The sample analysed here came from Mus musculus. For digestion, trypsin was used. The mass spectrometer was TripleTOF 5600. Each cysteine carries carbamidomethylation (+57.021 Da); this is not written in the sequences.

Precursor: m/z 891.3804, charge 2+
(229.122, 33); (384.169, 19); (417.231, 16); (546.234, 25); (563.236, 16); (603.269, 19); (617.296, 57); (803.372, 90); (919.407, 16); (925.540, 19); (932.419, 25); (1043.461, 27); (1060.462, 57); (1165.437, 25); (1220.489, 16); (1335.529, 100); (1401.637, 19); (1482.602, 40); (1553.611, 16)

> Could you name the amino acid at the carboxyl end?
R = arginine.

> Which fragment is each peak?
617.296: y6
803.372: y7
932.419: y8
1060.462: y9
1220.489: y10
1335.529: y11
1482.602: y12
1553.611: y13
229.122: b2
1165.437: b9
1043.461: y9-NH3

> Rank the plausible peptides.
VEAFDCQEWAEGQGR [high]

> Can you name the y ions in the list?
y6, y7, y8, y9, y10, y11, y12 and y13.

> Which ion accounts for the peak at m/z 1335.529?
The signal at m/z 1335.529 is annotated y11: the last 11 residues (DCQEWAEGQGR), charge 1+.

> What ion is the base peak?
The peak at m/z 1335.529 is the ion y11, which here means the last 11 residues (DCQEWAEGQGR), charge 1+.

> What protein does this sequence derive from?
Acetyl-coenzyme A thioesterase (Acot12, Q9DBK0), residues 266 to 280.